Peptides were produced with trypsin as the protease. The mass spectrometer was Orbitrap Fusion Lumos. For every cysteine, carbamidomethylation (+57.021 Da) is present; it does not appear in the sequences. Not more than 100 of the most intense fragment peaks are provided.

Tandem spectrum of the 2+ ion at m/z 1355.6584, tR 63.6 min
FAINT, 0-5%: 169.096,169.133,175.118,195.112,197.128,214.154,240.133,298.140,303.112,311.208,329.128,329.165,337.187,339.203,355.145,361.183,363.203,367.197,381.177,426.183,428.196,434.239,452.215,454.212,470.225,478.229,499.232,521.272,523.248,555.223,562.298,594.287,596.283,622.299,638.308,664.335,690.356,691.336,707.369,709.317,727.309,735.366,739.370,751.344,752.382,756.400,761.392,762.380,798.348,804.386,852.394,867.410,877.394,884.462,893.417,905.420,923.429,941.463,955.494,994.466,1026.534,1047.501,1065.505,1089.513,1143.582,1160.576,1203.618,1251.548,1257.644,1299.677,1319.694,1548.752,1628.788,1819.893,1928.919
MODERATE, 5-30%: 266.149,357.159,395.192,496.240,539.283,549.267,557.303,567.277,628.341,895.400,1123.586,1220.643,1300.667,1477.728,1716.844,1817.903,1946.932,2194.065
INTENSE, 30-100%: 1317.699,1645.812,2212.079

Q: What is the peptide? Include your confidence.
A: AAPVCPPAETAPACPPPAAQQAPVGER
Probability: 0.99

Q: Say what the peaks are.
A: [(169.10, "int AP"), (169.13, "int PV-CO"), (175.12, "y1"), (195.11, "int PP"), (197.13, "int PV"), (240.13, "b3"), (266.15, "int PPA"), (298.14, "int PAE"), (311.21, "a4"), (329.13, "int PAC"), (337.19, "int PPAA"), (339.20, "b4"), (355.15, "int CPP"), (357.16, "int PVC"), (361.18, "y3"), (363.20, "int PPPA"), (395.19, "int PPAE"), (426.18, "int CPPA"), (428.20, "int APVC"), (434.24, "int PPPAA"), (454.21, "int PVCP"), (470.23, "int PAETA"), (496.24, "int PPAET"), (499.23, "b5"), (557.30, "y5"), (562.30, "int PPPAAQ"), (567.28, "int PPAETA"), (596.28, "b6"), (622.30, "int PVCPPA"), (628.34, "y6"), (739.37, "y14²⁺"), (756.40, "y7"), (884.46, "y8"), (893.42, "b9"), (955.49, "y9"), (994.47, "b10"), (1026.53, "y10"), (1047.50, "b11-H2O"), (1065.51, "b11"), (1123.59, "y11"), (1203.62, "y12-NH3"), (1220.64, "y12"), (1299.68, "y13-H2O"), (1300.67, "y13-NH3"), (1317.70, "y13"), (1477.73, "y14"), (1548.75, "y15"), (1628.79, "y16-NH3"), (1645.81, "y16"), (1716.84, "y17"), (1817.90, "y18"), (1928.92, "y19-H2O"), (1946.93, "y19"), (2194.07, "y22-H2O"), (2212.08, "y22")]

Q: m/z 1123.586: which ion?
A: For m/z 1123.586, the assignment is y11: the last 11 residues (PAAQQAPVGER), charge 1+.

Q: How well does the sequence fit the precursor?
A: By calculation the m/z is 1355.6574, which means an error of +0.7 ppm.

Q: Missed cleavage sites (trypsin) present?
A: Zero missed sites.

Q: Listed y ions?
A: y1, y3, y5, y6, y7, y8, y9, y10, y11, y12, y13, y14, y15, y16, y17, y18, y19 and y22.